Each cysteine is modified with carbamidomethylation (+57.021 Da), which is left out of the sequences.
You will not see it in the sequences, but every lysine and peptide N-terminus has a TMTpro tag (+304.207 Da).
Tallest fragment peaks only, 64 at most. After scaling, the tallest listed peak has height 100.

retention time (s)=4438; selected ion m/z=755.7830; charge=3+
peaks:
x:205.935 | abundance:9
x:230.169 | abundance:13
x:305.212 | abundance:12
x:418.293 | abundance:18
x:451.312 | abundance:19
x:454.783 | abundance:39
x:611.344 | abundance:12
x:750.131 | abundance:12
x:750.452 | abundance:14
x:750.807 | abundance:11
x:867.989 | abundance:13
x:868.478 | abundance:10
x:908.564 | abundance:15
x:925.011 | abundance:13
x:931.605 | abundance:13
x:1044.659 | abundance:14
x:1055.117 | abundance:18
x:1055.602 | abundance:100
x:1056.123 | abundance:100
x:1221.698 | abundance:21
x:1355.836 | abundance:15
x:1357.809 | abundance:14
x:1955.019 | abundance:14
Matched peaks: [(451.31, "y1"), (908.56, "y5"), (454.78, "y5++"), (1221.70, "y8"), (611.34, "y8++"), (867.99, "y13++"), (418.29, "b1"), (1044.66, "b7"), (1357.81, "b10"), (305.21, "intact tag")]
Candidate: LLTGELLPTDGMIRK 0.90
Modified residues: only the fixed ones
Chemical formula: C89[13C]14H179N21[15N]4O28S
Calculated mass: 2264.3423 Da
Precursor error: -6.7 ppm
Matched intensity: 34%
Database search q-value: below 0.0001

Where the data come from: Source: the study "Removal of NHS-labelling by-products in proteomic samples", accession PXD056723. Organisms in this study: Homo sapiens and Bos taurus. Tryptic digests labelled with TMTpro, quenched/treated with Tris, hydroxylamine or methylamine (or methanol, ammonium hydroxide for protein mix, 3 h); channels pooled and phosphopeptides enriched with magnetic Zr IMAC beads; LC-MS/MS on Orbitrap Ascend. Experimental condition: strain: Expi293; material: cell line tryptic peptides; treatment: Tris quench. Cleavage enzyme: trypsin. The measurements used Orbitrap Ascend as the mass spectrometer and HCD for fragmentation.